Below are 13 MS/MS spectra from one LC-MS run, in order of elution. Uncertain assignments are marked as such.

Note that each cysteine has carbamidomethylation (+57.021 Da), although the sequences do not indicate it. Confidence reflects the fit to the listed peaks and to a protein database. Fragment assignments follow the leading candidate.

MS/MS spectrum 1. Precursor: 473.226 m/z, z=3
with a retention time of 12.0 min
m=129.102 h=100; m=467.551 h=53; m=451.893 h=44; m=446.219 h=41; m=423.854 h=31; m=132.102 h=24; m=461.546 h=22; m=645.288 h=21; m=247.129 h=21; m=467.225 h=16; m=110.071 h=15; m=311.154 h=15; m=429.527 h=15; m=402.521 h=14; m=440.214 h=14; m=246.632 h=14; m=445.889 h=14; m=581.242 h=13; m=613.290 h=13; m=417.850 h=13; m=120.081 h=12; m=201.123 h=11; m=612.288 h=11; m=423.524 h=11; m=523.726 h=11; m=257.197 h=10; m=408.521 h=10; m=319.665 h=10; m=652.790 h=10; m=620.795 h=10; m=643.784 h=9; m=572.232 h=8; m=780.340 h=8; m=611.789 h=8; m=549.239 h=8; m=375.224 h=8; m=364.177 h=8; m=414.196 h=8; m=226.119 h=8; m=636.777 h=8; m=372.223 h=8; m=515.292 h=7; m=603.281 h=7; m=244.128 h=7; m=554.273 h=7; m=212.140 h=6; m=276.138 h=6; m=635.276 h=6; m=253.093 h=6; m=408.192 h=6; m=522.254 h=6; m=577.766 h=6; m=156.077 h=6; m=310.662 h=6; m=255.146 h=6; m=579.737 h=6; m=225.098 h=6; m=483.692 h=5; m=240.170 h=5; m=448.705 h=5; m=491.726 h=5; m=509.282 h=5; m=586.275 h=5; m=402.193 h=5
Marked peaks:
132.102 → y1
247.129 → y2
375.224 → y3
522.254 → y4
780.340 → y6
523.726 → y8++
581.242 → y9++
645.288 → y10++
257.197 → b2
129.102 → b2++
372.223 → b3
509.282 → b4
255.146 → b4++
319.665 → b5++
448.705 → b7++
586.275 → b9++
643.784 → b10++
491.726 → y8-CH4SO++
549.239 → y9-CH4SO++
572.232 → y9-H2O++
613.290 → y10-CH4SO++
636.777 → y10-NH3++
240.170 → b2-NH3
246.632 → b4-NH3++
310.662 → b5-H2O++
311.154 → b5-NH3++
577.766 → b9-NH3++
635.276 → b10-NH3++
451.893 → prec-CH4SO+++
467.225 → prec-H2O+++
467.551 → prec-NH3+++
225.098 → int(N[+0.9840]H-CO)
244.128 → int(KN[+0.9840])
253.093 → int(N[+0.9840]H)
276.138 → int(M[+15.9949]K)
110.071 → Imm-H
Matches:
1. KKN[+0.9840]HEEEM[+15.9949]KDL | 0.99
Precursor neutral mass: 1416.656 Da
Order taken from the database: none

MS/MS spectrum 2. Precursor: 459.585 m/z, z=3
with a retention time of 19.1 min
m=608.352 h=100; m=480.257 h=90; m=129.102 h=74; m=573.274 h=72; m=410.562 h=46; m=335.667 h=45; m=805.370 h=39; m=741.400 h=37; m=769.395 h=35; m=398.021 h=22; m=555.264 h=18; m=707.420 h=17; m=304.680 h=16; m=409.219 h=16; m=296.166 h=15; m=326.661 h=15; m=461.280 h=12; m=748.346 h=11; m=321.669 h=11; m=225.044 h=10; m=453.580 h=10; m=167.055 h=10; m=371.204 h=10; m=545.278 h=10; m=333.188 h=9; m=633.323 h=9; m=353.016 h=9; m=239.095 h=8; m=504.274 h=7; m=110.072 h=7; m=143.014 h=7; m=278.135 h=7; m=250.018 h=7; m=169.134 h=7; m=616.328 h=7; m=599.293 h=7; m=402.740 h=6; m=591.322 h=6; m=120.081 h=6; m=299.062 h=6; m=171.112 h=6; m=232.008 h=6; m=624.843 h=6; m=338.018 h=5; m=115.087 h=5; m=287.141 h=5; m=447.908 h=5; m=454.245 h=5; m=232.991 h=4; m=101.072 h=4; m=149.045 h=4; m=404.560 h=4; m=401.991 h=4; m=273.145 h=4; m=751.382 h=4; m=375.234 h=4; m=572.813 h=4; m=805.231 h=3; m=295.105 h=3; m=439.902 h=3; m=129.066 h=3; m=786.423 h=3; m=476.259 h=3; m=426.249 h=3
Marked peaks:
409.219 → y3
480.257 → y4
608.352 → y5
304.680 → y5++
707.420 → y6
402.740 → y7++
624.843 → y12++
129.066 → b2
573.274 → b7
287.141 → b7++
335.667 → b8++
769.395 → b9
591.322 → y5-NH3
296.166 → y5-NH3++
572.813 → y11-NH3++
616.328 → y12-NH3++
555.264 → b7-H2O
278.135 → b7-H2O++
326.661 → b8-H2O++
751.382 → b9-H2O
476.259 → b11-NH3++
101.072 → a2
545.278 → a7
741.400 → a9
453.580 → prec-H2O+++
120.081 → Imm-F
Matches:
1. GASRGGSPVKASRF | 0.90
Precursor neutral mass: 1375.733 Da
Order taken from the database: G1-A2, S3-S7, S12-F14

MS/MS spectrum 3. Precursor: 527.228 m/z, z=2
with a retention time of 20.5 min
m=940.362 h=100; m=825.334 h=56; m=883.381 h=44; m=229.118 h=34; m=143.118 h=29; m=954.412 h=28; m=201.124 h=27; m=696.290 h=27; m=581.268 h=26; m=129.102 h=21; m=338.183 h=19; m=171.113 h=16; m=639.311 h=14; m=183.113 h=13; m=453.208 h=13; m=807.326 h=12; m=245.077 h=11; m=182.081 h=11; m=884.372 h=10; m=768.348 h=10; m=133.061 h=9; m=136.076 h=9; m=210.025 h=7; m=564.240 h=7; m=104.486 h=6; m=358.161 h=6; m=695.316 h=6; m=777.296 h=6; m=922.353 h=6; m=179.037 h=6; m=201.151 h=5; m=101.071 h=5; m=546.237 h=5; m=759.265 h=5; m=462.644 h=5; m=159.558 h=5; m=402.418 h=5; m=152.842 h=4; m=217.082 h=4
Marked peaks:
182.081 → y1
338.183 → y2
453.208 → y3
581.268 → y4
696.290 → y5
825.334 → y6
940.362 → y7
229.118 → b2
358.161 → b3
564.240 → y4-NH3
807.326 → y6-H2O
922.353 → y7-H2O
201.124 → a2
217.082 → int(DE-CO)
245.077 → int(DE)
101.071 → Imm-Q
136.076 → Imm-Y
Matches:
1. IDEN[+0.9840]QDRY | 0.99
Precursor neutral mass: 1052.441 Da
Order taken from the database: none

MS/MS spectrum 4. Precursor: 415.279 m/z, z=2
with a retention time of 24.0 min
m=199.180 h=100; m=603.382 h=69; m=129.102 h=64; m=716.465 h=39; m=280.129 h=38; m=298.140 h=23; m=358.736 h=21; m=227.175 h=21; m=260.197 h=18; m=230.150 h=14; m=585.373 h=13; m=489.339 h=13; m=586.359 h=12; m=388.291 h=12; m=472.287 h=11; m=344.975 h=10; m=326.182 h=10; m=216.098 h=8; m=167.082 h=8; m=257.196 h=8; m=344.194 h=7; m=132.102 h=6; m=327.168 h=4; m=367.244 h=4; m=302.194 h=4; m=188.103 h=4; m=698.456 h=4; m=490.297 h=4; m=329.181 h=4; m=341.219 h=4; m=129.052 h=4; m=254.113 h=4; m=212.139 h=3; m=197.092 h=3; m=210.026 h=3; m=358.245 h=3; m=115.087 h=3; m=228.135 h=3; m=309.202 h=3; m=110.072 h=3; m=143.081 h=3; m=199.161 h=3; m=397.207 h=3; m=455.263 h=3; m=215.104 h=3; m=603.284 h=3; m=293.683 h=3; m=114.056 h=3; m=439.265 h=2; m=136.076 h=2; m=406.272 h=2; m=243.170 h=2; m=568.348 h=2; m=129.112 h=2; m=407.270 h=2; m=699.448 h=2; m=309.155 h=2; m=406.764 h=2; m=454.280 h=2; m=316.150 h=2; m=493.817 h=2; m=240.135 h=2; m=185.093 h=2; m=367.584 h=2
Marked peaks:
132.102 → y1
260.197 → y2
388.291 → y3
489.339 → y4
603.382 → y5
302.194 → y5++
716.465 → y6
358.736 → y6++
227.175 → b2
341.219 → b3
698.456 → b6
243.170 → y2-NH3
585.373 → y5-H2O
586.359 → y5-NH3
293.683 → y5-NH3++
199.180 → a2
406.272 → prec-H2O++
406.764 → prec-NH3++
188.103 → int(NT-CO)
212.139 → int(TK-H2O)
216.098 → int(NT)
228.135 → int(IN)
230.150 → int(TK)
257.196 → int(KK)
326.182 → int(NTK-H2O)
329.181 → int(INT)
344.194 → int(NTK)
358.245 → int(TKK)
472.287 → int(NTKK)
407.270 → prec-NH3++ iso1
Matches:
1. IINTKKL | 0.99
Precursor neutral mass: 828.543 Da
Order taken from the database: none

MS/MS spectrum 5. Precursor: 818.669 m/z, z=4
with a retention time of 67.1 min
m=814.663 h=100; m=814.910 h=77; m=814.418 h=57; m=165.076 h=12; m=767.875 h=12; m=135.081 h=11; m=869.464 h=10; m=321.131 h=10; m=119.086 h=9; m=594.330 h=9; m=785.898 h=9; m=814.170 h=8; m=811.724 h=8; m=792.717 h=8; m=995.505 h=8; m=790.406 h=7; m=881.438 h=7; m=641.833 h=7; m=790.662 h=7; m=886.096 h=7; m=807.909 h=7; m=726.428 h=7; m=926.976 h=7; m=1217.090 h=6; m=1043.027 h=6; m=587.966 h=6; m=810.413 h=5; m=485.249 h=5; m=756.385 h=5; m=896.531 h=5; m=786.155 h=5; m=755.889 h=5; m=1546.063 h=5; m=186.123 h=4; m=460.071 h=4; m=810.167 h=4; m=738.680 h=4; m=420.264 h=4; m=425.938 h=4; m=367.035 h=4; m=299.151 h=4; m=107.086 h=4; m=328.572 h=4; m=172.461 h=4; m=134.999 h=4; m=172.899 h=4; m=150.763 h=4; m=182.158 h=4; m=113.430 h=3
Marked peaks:
594.330 → y11++
755.889 → y14++
869.464 → y16++
926.976 → y17++
995.505 → y18++
792.717 → y21+++
1217.090 → y22++
811.724 → y22+++
485.249 → b4
726.428 → b6
420.264 → b7++
896.531 → b8
641.833 → b11++
767.875 → b13++
881.438 → b15++
587.966 → b15+++
1043.027 → b18++
886.096 → b23+++
186.123 → a2
814.170 → prec-H2O++++
814.418 → prec-NH3++++
756.385 → y14++ iso1
814.663 → prec-NH3++++ iso1
814.910 → prec-NH3++++ iso2
Matches:
1. NVRDIKIGPECHDVQPPEGRSRDGLLTVN | 0.90
Precursor neutral mass: 3270.647 Da
Order taken from the database: N1-D4, I5-K6, P9-C11, V14-Q15, P16-E18, G19-D23, G24-N29

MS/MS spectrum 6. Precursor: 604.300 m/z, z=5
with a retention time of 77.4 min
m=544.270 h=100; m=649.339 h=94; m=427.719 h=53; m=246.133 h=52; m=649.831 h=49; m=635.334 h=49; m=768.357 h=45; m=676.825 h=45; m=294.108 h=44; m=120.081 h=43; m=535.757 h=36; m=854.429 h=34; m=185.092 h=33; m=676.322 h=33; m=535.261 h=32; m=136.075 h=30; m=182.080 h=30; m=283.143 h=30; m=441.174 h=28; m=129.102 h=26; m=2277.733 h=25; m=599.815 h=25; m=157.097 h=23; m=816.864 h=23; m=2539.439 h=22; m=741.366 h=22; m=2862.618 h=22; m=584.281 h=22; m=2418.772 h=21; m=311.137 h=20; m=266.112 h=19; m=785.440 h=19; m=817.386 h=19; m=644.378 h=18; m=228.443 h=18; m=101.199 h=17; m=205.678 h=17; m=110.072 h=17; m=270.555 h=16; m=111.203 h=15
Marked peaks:
854.429 → y6
427.719 → y6++
535.757 → y8++
584.281 → y9++
676.322 → y11++
768.357 → y13++
544.270 → b10++
649.339 → b12++
741.366 → b14++
535.261 → b10-H2O++
120.081 → Imm-F
676.825 → y11++ iso1
Matches:
1. ERVRMGPSSSPIPSPSPSPTDPKRCFF with an M+1 precursor | 0.90
Precursor neutral mass: 3016.464 Da (M+1 peak)
Order taken from the database: E1-S10, P11-I12, P13-S14, P15-S16, P17-S18, T20-D21, P22-F27

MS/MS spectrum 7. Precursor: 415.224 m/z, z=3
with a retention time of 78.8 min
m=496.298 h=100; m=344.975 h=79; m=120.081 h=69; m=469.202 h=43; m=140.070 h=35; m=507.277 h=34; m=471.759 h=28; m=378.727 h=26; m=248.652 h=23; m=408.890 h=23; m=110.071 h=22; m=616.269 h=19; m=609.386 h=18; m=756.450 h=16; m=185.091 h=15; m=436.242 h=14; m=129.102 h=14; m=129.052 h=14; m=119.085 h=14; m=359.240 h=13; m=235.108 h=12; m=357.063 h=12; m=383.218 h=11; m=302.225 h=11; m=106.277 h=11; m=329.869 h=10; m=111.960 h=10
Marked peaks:
359.240 → y3
496.298 → y4
248.652 → y4++
609.386 → y5
756.450 → y6
378.727 → y6++
436.242 → y7++
471.759 → y8++
507.277 → y9++
469.202 → b5-H2O
616.269 → b6-H2O
408.890 → prec-H2O+++
110.071 → Imm-H
120.081 → Imm-F
Matches:
1. QTAADFIHRAL with an M+1 precursor | 0.99
Precursor neutral mass: 1242.650 Da (M+1 peak)
Order taken from the database: Q1-T2, R9-L11

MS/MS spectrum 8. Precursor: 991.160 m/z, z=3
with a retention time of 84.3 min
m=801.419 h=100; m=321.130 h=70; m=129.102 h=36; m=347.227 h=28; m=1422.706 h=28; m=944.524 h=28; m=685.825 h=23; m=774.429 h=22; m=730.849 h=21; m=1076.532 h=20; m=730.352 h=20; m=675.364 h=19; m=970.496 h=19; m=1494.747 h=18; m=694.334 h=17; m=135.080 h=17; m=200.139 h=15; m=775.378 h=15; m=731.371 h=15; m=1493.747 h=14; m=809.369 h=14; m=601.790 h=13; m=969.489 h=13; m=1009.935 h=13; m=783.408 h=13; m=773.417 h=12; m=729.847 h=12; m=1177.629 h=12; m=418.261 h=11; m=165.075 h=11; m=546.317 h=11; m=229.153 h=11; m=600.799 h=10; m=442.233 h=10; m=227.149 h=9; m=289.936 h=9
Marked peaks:
347.227 → y3
418.261 → y4
546.317 → y5
675.364 → y6
774.429 → y7
944.524 → y9
801.419 → b8
969.489 → b10
730.849 → b15++
783.408 → b8-H2O
773.417 → a8
970.496 → b10 iso1
Matches:
1. SVGRQTTAPATMSTAASGTTM[+15.9949]GLVEQAKSL with an M+3 precursor | 0.75
2. SVGRQTTAPATM[+15.9949]STAASGTTMGLVEQAKSL with an M+3 precursor | 0.15
The fragments leave the site open.
Precursor neutral mass: 2970.458 Da (M+3 peak)

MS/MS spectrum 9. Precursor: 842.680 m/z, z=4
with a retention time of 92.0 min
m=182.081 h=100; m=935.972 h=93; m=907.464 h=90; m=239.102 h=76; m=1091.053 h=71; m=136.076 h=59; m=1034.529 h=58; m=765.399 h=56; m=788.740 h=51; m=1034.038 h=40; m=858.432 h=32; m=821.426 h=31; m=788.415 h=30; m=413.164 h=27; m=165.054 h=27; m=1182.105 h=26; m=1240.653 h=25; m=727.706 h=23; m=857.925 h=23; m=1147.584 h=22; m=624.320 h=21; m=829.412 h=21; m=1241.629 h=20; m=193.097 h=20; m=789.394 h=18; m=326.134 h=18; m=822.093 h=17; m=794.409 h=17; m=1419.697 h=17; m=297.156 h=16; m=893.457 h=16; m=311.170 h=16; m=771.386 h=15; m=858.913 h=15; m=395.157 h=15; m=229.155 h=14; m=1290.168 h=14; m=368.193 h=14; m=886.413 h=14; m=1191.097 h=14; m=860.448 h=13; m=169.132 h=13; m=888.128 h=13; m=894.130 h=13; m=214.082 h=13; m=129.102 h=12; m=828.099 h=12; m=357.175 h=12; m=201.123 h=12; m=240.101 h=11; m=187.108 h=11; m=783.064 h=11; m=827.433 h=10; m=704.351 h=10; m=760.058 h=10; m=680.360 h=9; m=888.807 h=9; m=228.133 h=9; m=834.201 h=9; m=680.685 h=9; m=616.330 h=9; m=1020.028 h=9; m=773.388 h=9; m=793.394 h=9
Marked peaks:
182.081 → y1
239.102 → y2
326.134 → y3
413.164 → y4
886.413 → y9
829.412 → b14++
857.925 → b15++
907.464 → b16++
935.972 → b17++
624.320 → b17+++
1034.038 → b19++
1091.053 → b20++
727.706 → b20+++
1147.584 → b21++
765.399 → b21+++
1191.097 → b22++
794.409 → b22+++
1240.653 → b23++
827.433 → b23+++
1290.168 → b24++
860.448 → b24+++
894.130 → b25+++
395.157 → y4-H2O
1182.105 → b22-H2O++
187.108 → int(SV)
201.123 → int(LS)
228.133 → int(NI)
311.170 → int(PVN)
368.193 → int(GPVN)
136.076 → Imm-Y
858.432 → b15++ iso1
Matches:
1. RKLLEGEECRLSGEGVGPVNISVVTSSVSSGY with an M+2 precursor | 0.90
Precursor neutral mass: 3366.691 Da (M+2 peak)
Order taken from the database: R1-E14, P18-V19, S26-V28

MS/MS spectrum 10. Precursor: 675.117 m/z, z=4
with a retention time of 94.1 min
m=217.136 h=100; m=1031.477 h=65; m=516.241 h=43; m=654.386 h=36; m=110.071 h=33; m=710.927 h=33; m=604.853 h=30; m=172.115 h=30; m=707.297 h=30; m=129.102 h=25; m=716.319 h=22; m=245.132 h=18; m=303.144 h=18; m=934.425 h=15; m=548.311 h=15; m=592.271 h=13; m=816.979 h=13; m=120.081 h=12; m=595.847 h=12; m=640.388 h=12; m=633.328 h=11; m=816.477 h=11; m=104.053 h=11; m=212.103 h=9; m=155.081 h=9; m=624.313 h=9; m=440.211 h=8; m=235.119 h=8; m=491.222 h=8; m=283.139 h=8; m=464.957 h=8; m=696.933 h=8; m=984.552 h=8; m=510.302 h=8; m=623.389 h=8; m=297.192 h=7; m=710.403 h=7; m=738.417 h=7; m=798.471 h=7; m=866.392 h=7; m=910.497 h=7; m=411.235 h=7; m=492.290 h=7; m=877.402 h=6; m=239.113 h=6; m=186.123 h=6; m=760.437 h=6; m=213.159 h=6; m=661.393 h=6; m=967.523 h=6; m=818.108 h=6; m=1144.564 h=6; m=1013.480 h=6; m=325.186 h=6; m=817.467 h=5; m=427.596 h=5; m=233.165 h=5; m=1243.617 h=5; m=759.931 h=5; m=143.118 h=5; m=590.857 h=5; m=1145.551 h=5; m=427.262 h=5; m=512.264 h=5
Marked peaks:
303.144 → y2
491.222 → y4
592.271 → y5
707.297 → y6
877.402 → y8
934.425 → y9
1031.477 → y10
516.241 → y10++
1144.564 → y11
1243.617 → y12
245.132 → b2
217.136 → a2
155.081 → int(PG)
186.123 → int(GK)
212.103 → int(PGG)
213.159 → int(VI)
239.113 → int(TH)
283.139 → int(PGGA)
325.186 → int(IPGG)
411.235 → int(PGGAK)
440.211 → int(PGGID)
510.302 → int(PGGAKV)
104.053 → Imm-M
110.071 → Imm-H
120.081 → Imm-F
Matches:
1. MIPGGAKVIDATGKLVIPGGIDTSTHF with an M+2 precursor | 0.90
Precursor neutral mass: 2696.439 Da (M+2 peak)
Order taken from the database: M1-I2, P3-L15, G20-I21, S24-T25, H26-F27

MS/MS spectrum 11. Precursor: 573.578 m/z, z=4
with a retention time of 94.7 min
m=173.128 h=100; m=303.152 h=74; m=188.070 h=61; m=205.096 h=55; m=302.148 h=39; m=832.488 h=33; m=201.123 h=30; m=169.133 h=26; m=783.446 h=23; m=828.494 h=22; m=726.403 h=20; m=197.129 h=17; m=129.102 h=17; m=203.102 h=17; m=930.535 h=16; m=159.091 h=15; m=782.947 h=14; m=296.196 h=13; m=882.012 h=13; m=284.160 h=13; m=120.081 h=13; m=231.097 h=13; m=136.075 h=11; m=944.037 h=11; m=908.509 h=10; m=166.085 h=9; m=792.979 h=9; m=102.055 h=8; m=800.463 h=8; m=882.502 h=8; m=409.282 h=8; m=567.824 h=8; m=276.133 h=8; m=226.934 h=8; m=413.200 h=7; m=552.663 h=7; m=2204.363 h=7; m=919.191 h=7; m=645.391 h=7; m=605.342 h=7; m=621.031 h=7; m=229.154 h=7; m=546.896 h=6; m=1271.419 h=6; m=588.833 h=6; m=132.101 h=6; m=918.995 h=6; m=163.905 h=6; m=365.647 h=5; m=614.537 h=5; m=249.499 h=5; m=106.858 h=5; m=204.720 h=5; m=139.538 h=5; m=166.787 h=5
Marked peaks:
205.096 → y1
276.133 → y2
800.463 → y7
605.342 → y11++
782.947 → y14++
832.488 → y15++
882.012 → y16++
930.535 → y17++
201.123 → b2
726.403 → b7
783.446 → y7-NH3
567.824 → y10-H2O++
284.160 → b3-H2O
413.200 → b4-H2O
173.128 → a2
169.133 → int(PV-CO)
197.129 → int(PV)
203.102 → int(TE-CO)
231.097 → int(TE)
296.196 → int(PVV)
409.282 → int(PVVI)
102.055 → Imm-E
159.091 → Imm-W
Matches:
1. SLTEPVVILEGHSKRVGIVAW with an M+1 precursor | 0.90
Precursor neutral mass: 2290.283 Da (M+1 peak)
Order taken from the database: S1-L2, T3-E4, I8-E10, G11-K14, R15-V19

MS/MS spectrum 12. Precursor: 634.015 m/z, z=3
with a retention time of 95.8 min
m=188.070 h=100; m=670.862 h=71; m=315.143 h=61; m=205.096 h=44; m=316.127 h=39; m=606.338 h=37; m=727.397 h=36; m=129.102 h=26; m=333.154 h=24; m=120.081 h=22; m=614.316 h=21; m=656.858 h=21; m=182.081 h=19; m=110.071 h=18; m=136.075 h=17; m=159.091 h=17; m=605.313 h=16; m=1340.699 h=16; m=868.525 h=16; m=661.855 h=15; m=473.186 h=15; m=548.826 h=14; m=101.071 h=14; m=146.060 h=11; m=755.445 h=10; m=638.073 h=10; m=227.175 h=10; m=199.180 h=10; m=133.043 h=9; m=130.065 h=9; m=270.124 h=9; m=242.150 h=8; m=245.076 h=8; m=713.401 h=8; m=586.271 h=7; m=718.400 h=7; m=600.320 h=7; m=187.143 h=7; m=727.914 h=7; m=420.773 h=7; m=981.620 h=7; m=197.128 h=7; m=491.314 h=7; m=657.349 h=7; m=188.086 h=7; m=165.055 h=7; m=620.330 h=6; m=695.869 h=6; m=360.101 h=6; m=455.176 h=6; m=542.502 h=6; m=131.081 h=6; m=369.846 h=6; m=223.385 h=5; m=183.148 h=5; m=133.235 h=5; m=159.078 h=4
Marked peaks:
205.096 → y1
333.154 → y2
755.445 → b6
868.525 → b7
981.620 → b8
491.314 → b8++
548.826 → b9++
606.338 → b10++
1340.699 → b11
670.862 → b11++
727.397 → b12++
315.143 → y2-H2O
316.127 → y2-NH3
661.855 → b11-H2O++
718.400 → b12-H2O++
360.101 → int(DDE)
473.186 → int(LDDE)
101.071 → Imm-Q
159.091 → Imm-W
Matches:
1. RKQQTIILDDELIQW with an M+1 precursor | 0.99
Precursor neutral mass: 1899.023 Da (M+1 peak)
Order taken from the database: R1-I6

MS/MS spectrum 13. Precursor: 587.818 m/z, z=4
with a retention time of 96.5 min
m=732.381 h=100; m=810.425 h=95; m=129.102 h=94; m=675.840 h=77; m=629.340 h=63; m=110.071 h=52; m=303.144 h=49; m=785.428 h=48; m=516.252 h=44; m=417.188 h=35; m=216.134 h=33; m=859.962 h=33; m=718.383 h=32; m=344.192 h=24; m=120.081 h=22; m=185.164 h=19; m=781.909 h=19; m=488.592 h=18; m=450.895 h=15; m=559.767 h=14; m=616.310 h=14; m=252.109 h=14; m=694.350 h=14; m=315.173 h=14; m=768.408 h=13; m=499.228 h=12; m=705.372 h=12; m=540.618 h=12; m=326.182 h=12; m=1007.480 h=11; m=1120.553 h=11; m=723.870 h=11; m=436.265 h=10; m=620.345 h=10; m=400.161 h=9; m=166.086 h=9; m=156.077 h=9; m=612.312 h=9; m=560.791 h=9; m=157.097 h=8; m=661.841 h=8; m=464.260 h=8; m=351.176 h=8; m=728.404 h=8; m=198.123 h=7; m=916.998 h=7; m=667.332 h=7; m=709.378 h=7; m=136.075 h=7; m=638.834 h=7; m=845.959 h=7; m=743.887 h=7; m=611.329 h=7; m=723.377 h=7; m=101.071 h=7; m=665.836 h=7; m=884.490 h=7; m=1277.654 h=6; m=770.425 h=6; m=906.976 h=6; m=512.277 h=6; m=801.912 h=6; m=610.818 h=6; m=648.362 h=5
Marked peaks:
166.086 → y1
303.144 → y2
417.188 → y3
516.252 → y4
629.340 → y5
315.173 → y5++
728.404 → y6
785.428 → y7
884.490 → y8
770.425 → y14++
216.134 → b2
344.192 → b3
351.176 → b9+++
675.840 → b12++
450.895 → b12+++
732.381 → b13++
488.592 → b13+++
781.909 → b14++
810.425 → b15++
540.618 → b15+++
859.962 → b16++
400.161 → y3-NH3
499.228 → y4-NH3
612.312 → y5-NH3
768.408 → y7-NH3
198.123 → b2-H2O
326.182 → b3-H2O
667.332 → b12-NH3++
723.377 → b13-H2O++
723.870 → b13-NH3++
801.912 → b15-NH3++
129.102 → int(VG-CO)
157.097 → int(VG)
252.109 → int(NH)
464.260 → int(LVNH)
101.071 → Imm-Q
110.071 → Imm-H
120.081 → Imm-F
Matches:
1. SKQPTHESRIGELVGVLVNHF with an M+1 precursor | 0.98
Precursor neutral mass: 2347.243 Da (M+1 peak)
Order taken from the database: S1-K2, P4-E7, S8-R9, I10-E12

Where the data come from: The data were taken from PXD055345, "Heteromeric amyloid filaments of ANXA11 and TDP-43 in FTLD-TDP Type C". The sample was taken from Homo sapiens. The sample: material: prefrontal cortex, sarkosyl-insoluble filament extract; clinical group: FTLD-TDP type C; extract: sarkosyl-insoluble, chymotrypsin digest; fraction: 5. The protease used was chymotrypsin. Which instrument and fragmentation? Q Exactive Plus and HCD.